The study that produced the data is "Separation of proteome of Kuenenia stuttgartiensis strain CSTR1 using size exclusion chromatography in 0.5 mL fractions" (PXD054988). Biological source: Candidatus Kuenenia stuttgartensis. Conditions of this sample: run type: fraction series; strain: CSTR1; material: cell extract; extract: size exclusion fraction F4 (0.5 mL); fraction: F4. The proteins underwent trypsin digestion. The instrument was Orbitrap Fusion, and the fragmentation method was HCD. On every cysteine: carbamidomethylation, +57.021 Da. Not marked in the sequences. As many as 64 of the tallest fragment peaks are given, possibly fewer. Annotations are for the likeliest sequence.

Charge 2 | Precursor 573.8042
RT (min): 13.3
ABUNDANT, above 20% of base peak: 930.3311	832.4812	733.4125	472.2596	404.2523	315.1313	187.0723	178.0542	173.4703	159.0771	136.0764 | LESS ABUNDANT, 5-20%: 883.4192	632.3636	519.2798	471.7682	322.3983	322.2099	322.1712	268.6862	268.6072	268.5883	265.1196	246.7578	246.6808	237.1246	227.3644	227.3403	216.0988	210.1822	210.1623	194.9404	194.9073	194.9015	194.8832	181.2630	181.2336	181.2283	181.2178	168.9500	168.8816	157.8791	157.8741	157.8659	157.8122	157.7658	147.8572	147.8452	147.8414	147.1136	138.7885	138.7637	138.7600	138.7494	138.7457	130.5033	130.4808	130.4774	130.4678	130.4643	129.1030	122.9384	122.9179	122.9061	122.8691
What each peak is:
147.1136 y1
404.2523 y3
519.2798 y4
632.3636 y5
733.4125 y6
832.4812 y7
187.0723 b2
315.1313 b3
129.1030 y1-H2O
471.7682 y8-H2O^2
472.2596 y8-NH3^2
159.0771 a2
Proposed peptide: DAQVTIDKEK [high, 99%]
Molecular formula: C48H83N13O19
Mass error: +0.9 ppm
Bonds covered: 7 of 9
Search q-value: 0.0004
Residues whose order the peaks leave open: D1-A2, K8-E9